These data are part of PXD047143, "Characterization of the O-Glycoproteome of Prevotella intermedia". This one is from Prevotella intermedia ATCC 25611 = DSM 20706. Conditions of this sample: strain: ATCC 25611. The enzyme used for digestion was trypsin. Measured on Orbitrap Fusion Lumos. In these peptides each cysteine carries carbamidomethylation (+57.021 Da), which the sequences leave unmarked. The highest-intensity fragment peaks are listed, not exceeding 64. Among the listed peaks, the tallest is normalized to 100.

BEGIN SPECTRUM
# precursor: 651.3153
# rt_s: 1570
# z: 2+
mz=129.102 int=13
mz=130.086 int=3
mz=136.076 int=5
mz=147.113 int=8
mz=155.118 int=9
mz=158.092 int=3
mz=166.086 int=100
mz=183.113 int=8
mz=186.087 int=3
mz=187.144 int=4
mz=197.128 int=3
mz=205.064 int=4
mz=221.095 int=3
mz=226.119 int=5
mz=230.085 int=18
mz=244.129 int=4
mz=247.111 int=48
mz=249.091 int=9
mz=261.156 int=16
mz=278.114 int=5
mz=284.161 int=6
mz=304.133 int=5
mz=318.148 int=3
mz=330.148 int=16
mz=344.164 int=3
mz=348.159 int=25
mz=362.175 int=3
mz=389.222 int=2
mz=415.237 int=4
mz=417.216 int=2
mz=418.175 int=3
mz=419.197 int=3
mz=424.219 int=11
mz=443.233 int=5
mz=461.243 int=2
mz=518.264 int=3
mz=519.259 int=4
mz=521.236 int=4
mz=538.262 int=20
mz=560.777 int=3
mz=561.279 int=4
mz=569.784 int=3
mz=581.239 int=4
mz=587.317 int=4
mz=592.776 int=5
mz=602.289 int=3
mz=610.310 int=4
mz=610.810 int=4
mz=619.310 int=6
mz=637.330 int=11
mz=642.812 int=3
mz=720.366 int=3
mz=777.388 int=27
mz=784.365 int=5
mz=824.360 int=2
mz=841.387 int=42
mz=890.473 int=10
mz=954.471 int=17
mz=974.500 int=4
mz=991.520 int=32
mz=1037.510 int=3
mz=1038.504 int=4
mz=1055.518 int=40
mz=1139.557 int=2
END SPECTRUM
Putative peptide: VM(+15.99)TLGM(+15.99)VNYNK
Estimated confidence: very high
PTMs: oxidation on M2 and oxidation on M6
Formula: C55H92N14O18S2
Monoisotopic mass: 1300.6155 Da
Mass error: +0.4 ppm
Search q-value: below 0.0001
Neutral mass: 1300.616 Da
Order not fixed by the main ion series: V1-M2
Identified fragments: {"y1-H2O": 129.102, "y1-NH3": 130.086, "imm Y": 136.076, "y1": 147.113, "b2-CH4SO": 183.113, "internal GM(+15.99)": 205.064, "internal M(+15.99)T-CO": 221.095, "y2-NH3": 244.129, "b2": 247.111, "internal M(+15.99)T": 249.091, "y2": 261.156, "internal NY": 278.114, "b3-CH4SO": 284.161, "internal GM(+15.99)V": 304.133, "internal LGM(+15.99)": 318.148, "b3-H2O": 330.148, "internal M(+15.99)TL-H2O": 344.164, "b3": 348.159, "internal M(+15.99)TL": 362.175, "internal LGM(+15.99)V": 417.216, "internal GM(+15.99)VN": 418.175, "internal M(+15.99)TLG": 419.197, "y3": 424.219, "b4-H2O": 443.233, "b4": 461.243, "b5": 518.264, "y9-H2O(2+)": 519.259, "y4-NH3": 521.236, "y4": 538.262, "y10-H2O(2+)": 592.776, "y5": 637.330, "y6-CH4SO": 720.366, "y7-CH4SO": 777.388, "y6": 784.365, "y7-NH3": 824.360, "y7": 841.387, "y8-CH4SO": 890.473, "y8": 954.471, "y9-CH4SO": 991.520, "y9-H2O": 1037.510, "y9-H2O 13C": 1038.504, "y9": 1055.518}